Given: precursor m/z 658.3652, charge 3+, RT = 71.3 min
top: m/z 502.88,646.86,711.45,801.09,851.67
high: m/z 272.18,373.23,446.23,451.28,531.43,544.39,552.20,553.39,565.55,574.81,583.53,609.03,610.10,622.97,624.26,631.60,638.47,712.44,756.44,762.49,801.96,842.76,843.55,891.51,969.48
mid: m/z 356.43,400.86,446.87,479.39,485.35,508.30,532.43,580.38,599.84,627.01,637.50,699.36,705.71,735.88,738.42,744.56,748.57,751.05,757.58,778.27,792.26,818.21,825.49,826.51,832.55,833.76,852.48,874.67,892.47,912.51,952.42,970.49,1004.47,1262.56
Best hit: (+304.21)-IAEC(+57.02)LLGSNPQLTPR (99%)
PTMs: a TMTpro tag on the N-terminus and carbamidomethylation on C4
Chemical formula: C79[13C]7H146N22[15N]2O26S
Theoretical neutral mass: 1972.0736 Da
Precursor mass error: +0.1 ppm
Explained intensity: 47%
Bonds covered: 8 of 14
Taxon: Homo sapiens
Precursor neutral mass: 1972.074 Da
Assigned peaks: 272.18 -> y2; 373.23 -> y3; 711.45 -> y6; 356.43 -> y6 2+; 825.49 -> y7; 912.51 -> y8; 969.48 -> y9; 485.35 -> y9 2+; 891.51 -> b5; 502.88 -> b6 2+; 531.43 -> b7 2+; 574.81 -> b8 2+; 744.56 -> b11 2+; 801.09 -> b12 2+; 851.67 -> b13 2+; 622.97 -> b9-H2O 2+; 842.76 -> b13-H2O 2+; 778.27 -> y14 2+ or b4; 712.44 -> y6 isotope; 892.47 -> b5 isotope; 970.49 -> y9 isotope

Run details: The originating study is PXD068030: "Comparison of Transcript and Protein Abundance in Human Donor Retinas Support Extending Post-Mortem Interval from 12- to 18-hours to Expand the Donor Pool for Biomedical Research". The sample was sourced from Homo sapiens. Recorded for this sample: material: retina (macular punch inferior to fovea); mixed in multiplex: post-mortem interval 12 h and 18 h, 7 donors; fraction: high pH fraction 31% acetonitrile. Proteolysis: trypsin. Precursors were fragmented using CID; instrument: Orbitrap Eclipse. Fragment masses are of low resolution, good to about 0.5 m/z.